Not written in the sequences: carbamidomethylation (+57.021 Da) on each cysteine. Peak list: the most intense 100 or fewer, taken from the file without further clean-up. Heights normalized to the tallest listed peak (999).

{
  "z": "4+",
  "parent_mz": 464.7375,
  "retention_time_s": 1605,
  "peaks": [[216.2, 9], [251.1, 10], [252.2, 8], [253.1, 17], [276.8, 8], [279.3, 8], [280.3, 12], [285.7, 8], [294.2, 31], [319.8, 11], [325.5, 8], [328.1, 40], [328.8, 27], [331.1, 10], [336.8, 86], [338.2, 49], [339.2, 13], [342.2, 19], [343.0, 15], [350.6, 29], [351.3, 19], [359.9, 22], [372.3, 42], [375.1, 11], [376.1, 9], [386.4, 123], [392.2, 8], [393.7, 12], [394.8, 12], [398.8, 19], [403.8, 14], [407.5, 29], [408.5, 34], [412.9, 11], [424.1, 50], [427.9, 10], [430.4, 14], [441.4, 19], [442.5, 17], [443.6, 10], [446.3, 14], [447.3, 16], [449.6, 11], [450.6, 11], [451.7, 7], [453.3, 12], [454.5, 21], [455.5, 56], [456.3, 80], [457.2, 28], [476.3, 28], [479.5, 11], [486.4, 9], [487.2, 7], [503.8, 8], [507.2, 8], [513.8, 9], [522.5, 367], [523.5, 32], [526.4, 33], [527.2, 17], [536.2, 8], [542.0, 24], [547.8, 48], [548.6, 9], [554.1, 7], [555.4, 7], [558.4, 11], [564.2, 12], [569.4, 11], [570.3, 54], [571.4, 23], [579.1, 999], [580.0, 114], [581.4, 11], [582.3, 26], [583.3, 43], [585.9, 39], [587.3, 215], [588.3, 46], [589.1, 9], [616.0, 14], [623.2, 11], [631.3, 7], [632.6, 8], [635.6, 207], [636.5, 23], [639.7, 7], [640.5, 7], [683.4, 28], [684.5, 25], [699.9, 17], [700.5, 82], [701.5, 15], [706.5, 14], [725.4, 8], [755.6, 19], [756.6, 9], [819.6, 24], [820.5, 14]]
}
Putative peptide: TNDQQILDLPHKDYR (99%)
Theoretical neutral mass: 1854.9224 Da
Backbone bonds with an ion: 4 of 14
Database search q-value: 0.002
Protein: Glyceraldehyde-3-phosphate dehydrogenase 1 (gapA, P09124)
Species: Bacillus subtilis
Peptide ends: one end was not made by the enzyme
Peak annotations: y2+ (338.2), y9+++ (386.4), b7++ (407.5), y8++ (522.5), y9++ (579.1), b5+ (587.3), b5+ 13C (588.3), y10++ (635.6), b6-NH3+ (683.4), b6+ or y5-H2O+ (700.5)

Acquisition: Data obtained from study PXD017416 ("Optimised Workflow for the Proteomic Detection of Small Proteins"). This sample is of Bacillus subtilis subsp. subtilis str. 168 origin. The peptides come from proteins digested with trypsin. The peptide ions were fragmented by CID. Fragment tolerance: 0.5 m/z.